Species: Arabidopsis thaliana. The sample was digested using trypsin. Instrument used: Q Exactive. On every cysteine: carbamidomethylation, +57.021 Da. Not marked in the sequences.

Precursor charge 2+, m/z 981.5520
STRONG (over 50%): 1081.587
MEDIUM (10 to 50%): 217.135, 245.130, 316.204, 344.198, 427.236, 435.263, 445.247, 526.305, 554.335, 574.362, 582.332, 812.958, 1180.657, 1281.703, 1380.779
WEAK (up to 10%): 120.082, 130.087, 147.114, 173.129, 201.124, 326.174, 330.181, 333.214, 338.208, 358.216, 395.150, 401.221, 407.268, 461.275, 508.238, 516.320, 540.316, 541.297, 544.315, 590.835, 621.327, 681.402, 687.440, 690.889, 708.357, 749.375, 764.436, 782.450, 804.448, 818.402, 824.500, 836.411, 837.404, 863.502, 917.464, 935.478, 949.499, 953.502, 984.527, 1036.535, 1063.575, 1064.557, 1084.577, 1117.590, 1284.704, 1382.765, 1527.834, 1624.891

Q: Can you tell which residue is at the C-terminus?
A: Lysine, written K.

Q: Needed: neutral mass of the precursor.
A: Mass (neutral) 1961.089 Da, computed as (m/z − 1.00728) × 2.

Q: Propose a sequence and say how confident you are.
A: [Gln->pyro-Glu]-QILPFVTVPCHILQSVK
Assignment confidence: high

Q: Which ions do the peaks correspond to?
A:
ion	m/z
y9	1081.587
int(PF-CO)	217.135
y11	1281.703
int(PF)	245.130
int(PFV)	344.198
b5	582.332
int(PFVT)	445.247
y10	1180.657
b4	435.263
a5	554.335
y12	1380.779
y5	574.362
y14++	812.958
y9++	541.297
int(PCHILQ)	749.375
y14	1624.891
b6	681.402
y3	333.214
y13++	764.436
imm(F)	120.082
y7	824.500
int(PCHI)	508.238
int(PFVTV)	544.315
b3	338.208
y1	147.114
y6	687.440
y13	1527.834
y12++	690.889
y4	461.275
int(PCH)	395.150
y1-NH3	130.087
int(VT)	201.124
b7	782.450
y9-NH3	1064.557
y9-H2O	1063.575
a4	407.268
y14-NH3++	804.448
b8-H2O	863.502
y8	984.527
int(VT-CO)	173.129
int(LPF)	358.216
y10++	590.835